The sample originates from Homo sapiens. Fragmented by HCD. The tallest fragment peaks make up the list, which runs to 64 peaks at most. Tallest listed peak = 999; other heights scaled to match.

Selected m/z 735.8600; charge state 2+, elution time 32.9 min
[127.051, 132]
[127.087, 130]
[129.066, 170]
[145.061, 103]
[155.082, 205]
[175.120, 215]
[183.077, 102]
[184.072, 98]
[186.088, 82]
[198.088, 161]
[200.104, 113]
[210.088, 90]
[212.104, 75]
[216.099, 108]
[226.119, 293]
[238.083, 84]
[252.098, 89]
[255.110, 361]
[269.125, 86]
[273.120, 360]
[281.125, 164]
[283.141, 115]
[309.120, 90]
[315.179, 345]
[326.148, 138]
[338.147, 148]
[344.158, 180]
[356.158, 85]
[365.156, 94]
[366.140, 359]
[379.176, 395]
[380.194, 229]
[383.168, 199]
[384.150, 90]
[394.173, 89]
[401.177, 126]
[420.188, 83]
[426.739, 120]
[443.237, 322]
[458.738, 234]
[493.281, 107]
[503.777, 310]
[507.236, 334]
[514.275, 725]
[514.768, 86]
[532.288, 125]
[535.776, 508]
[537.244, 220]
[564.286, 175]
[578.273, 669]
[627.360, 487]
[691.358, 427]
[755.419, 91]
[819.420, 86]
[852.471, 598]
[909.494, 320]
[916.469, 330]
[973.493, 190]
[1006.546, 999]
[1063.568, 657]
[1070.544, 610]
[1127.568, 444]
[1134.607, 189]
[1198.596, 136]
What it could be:
- GSQAGPGPQLAQGM(ox)R	99%
Modifications: oxidation on M14
Elemental formula: C59H99N21O21S
Calculated monoisotopic mass: 1469.7045 Da
Precursor mass error: +0.6 ppm
Intensity explained: 89%
Backbone bonds with an ion: 12 of 14
Measured neutral mass: 1469.705 Da
Order not shown by the fragments: G1-S2, G13-M14
Matched peaks:
[127.051, 132] b2-H2O
[127.087, 130] int GP-CO
[129.066, 170] int AG
[145.061, 103] b2
[155.082, 205] int GP
[175.120, 215] y1
[183.077, 102] none
[184.072, 98] none
[186.088, 82] int QG
[198.088, 161] int SQ-H2O
[200.104, 113] int QA
[210.088, 90] none
[212.104, 75] int GPG
[216.099, 108] int SQ
[226.119, 293] int PQ
[238.083, 84] none
[252.098, 89] none
[255.110, 361] b3-H2O
[269.125, 86] none
[273.120, 360] b3
[281.125, 164] none
[283.141, 115] int GPQ
[309.120, 90] none
[315.179, 345] y3-CH4SO
[326.148, 138] b4-H2O
[338.147, 148] none
[344.158, 180] b4
[356.158, 85] none
[365.156, 94] none
[366.140, 359] none
[379.176, 395] y3
[380.194, 229] int PGPQ
[383.168, 199] b5-H2O
[384.150, 90] b5-NH3
[394.173, 89] none
[401.177, 126] b5
[420.188, 83] none
[426.739, 120] y8-CH4SO++
[443.237, 322] y4-CH4SO
[458.738, 234] y8++
[493.281, 107] int PGPQL
[503.777, 310] y10-CH4SO++
[507.236, 334] y4
[514.275, 725] y5-CH4SO
[514.768, 86] none
[532.288, 125] y11-CH4SO++
[535.776, 508] y10++
[537.244, 220] b7-H2O
[564.286, 175] y11++
[578.273, 669] y5
[627.360, 487] y6-CH4SO
[691.358, 427] y6
[755.419, 91] y7-CH4SO
[819.420, 86] y7
[852.471, 598] y8-CH4SO
[909.494, 320] y9-CH4SO
[916.469, 330] y8
[973.493, 190] y9
[1006.546, 999] y10-CH4SO
[1063.568, 657] y11-CH4SO
[1070.544, 610] y10
[1127.568, 444] y11
[1134.607, 189] y12-CH4SO
[1198.596, 136] y12